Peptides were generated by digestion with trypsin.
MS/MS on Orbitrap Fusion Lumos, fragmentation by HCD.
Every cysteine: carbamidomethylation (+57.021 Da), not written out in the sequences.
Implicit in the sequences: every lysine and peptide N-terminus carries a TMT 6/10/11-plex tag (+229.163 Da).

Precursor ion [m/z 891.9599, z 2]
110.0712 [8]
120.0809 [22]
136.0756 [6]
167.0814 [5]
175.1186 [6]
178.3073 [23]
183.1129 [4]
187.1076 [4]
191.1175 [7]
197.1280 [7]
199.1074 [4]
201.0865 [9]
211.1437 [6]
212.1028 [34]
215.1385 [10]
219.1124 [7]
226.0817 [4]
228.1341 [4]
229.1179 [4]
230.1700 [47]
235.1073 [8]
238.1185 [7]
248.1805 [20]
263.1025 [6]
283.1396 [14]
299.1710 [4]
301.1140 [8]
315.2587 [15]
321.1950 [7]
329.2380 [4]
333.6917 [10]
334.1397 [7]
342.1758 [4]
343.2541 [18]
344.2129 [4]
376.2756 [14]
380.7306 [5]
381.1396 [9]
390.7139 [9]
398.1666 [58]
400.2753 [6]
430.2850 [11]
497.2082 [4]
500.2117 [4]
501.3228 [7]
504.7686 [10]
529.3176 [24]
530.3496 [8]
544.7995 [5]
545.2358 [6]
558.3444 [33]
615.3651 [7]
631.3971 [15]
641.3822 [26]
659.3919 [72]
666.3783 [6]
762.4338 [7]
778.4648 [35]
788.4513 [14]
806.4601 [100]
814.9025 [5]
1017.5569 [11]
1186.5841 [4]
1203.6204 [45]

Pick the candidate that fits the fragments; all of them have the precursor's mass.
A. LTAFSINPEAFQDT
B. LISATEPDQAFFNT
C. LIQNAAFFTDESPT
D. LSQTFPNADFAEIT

D
Matched fragment ions of the b and y series: 1 for A, 1 for B, 1 for C and 7 for D.

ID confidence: very strong, 99%
Ions assigned: 120.0809 imm. F, 191.1175 FA-28 internal, 201.0865 AE internal, 212.1028 PN internal, 215.1385 y2-18, 219.1124 FA internal, 230.1700 cleaved tag, 235.1073 DF-28 internal, 263.1025 DF internal, 283.1396 PNA internal, 301.1140 NAD internal, 315.2587 a1, 334.1397 ADF internal, 343.2541 b1, 398.1666 PNAD internal, 430.2850 b2, 530.3496 a3, 545.2358 PNADF internal, 558.3444 b3, 631.3971 a4, 641.3822 b4-18, 659.3919 b4, 778.4648 a5, 788.4513 b5-18, 806.4601 b5, 1017.5569 b7, 1186.5841 b9-17, 1203.6204 b9